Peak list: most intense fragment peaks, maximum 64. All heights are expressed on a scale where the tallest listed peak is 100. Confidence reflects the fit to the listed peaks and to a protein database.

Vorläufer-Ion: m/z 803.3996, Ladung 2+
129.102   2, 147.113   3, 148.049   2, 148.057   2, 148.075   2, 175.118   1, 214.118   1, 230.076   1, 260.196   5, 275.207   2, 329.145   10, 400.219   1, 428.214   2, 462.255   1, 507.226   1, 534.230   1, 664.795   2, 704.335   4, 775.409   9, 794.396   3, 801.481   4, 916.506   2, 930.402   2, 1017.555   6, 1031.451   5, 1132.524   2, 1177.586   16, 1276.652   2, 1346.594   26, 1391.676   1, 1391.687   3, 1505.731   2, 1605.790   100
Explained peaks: 147.11 (y1) | 260.20 (y2) | 462.26 (y4) | 930.40 (b7) | 1031.45 (b8) | 1346.59 (b11) | 129.10 (y1-H2O) | 507.23 (b8-H2O++) | 664.80 (b11-H2O++) | 794.40 (precursor-H2O++) | 1605.79 (precursor)
Peptide call: H[+57.0215]RDYETATLSDIK
Probability correct: 20%
Could also be: [+57.0215]-HRDYETATLSDIK (10%); something unlisted (70%)
Neutral mass: 1604.785 Da

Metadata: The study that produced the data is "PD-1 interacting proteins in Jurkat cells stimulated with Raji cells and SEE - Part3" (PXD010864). Taxonomy: Homo sapiens. Digestion protease: trypsin. Analysis was carried out on Orbitrap Fusion Lumos. The software merged each recognised isotope cluster into one peak at charge 1.